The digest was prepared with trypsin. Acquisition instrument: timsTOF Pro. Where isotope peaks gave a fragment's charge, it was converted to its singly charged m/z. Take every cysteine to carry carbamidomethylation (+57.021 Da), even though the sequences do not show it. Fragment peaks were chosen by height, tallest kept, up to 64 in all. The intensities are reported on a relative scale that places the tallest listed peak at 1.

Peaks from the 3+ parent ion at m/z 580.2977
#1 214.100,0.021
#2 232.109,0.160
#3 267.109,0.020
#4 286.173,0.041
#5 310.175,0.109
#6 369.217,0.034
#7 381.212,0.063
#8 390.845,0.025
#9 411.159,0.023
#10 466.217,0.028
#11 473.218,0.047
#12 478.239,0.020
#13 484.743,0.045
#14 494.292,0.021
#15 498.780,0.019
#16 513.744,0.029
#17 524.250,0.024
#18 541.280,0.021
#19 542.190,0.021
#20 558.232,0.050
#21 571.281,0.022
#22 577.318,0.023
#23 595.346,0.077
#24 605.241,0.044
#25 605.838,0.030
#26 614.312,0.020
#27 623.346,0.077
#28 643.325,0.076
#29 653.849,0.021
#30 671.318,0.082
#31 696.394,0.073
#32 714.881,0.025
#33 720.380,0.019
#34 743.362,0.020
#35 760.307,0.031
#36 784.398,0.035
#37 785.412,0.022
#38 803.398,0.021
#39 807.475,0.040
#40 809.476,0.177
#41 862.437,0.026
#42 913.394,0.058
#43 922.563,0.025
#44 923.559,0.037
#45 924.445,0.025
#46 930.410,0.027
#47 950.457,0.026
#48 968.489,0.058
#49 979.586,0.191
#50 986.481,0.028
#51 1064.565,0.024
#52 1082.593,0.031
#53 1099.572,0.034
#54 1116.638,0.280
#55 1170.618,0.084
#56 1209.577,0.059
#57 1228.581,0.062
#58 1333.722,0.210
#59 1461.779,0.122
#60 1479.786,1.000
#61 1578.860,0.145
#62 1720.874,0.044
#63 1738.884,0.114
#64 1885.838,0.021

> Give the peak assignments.
mz,ion
310.18,y2
381.21,y3
494.29,y4
595.35,y5
696.39,y6
809.48,y7
922.56,y8
979.59,y9
1116.64,y10
623.35,y11²⁺
1479.79,y13
1578.86,y14
760.31,b6
930.41,b8
1461.78,y13-H2O
605.24,b5-H2O
232.11,a2
1738.88,precursor
267.11,internal EH
411.16,internal SEHG

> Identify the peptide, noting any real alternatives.
  CVFSEHGLLTTLAYK (99%)